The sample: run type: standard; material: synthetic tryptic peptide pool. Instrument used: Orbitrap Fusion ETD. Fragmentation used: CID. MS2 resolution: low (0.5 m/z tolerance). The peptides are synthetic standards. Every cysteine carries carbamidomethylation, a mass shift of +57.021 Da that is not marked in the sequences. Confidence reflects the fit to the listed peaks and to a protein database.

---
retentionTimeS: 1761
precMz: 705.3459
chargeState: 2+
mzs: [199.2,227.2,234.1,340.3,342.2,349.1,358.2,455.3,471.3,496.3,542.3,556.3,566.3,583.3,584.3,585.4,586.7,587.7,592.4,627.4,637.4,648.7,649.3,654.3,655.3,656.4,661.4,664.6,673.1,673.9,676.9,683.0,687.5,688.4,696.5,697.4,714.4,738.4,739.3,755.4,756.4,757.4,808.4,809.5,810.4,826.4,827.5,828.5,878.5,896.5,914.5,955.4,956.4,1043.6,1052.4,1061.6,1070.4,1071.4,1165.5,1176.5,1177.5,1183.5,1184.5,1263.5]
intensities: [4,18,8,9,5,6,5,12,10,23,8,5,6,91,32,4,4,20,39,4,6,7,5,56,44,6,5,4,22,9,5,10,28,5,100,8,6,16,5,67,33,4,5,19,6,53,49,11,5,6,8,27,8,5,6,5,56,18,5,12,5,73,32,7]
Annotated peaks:
  199.2 a2
  227.2 b2
  234.1 y2
  340.3 b3
  349.1 y3
  455.3 b4
  496.3 y4
  556.3 a5
  566.3 b5-18
  583.3 y5
  592.4 y11^2+
  627.4 a6
  637.4 b6-18
  654.3 y6
  696.5 parent-18^2+
  738.4 b7-18
  739.3 b7-18 13C
  755.4 y7
  808.4 y8-18
  809.5 b8-18
  826.4 y8
  896.5 b9-18
  914.5 b9
  955.4 y9
  956.4 y9 13C
  1043.6 b10-18
  1052.4 y10-18
  1061.6 b10
  1070.4 y10
  1071.4 y10 13C
  1165.5 y11-18
  1176.5 b11
  1177.5 b11 13C
  1183.5 y11
  1184.5 y11 13C
  1263.5 b12
Rank 1: ILLDEATASM(+15.99)DSK (99%)
Mods: oxidation on M10
Elemental formula: C58H100N14O24S
Calculated mass: 1408.6756 Da
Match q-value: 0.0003
Specificity: one end was not made by the enzyme